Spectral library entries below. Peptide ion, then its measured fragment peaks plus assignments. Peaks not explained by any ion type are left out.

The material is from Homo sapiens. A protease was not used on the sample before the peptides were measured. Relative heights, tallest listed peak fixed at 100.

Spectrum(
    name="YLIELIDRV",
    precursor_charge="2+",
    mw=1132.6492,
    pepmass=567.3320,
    peaks=[(249.160, 66.61, "a2"), (274.188, 7.59, "y2"), (277.155, 40.47, "b2"), (389.213, 6.49, "y3"), (502.296, 13.14, "y4"), (615.381, 49.12, "y5"), (744.421, 46.32, "y6"), (857.511, 100.00, "y7")]
)
Conf.: 0.99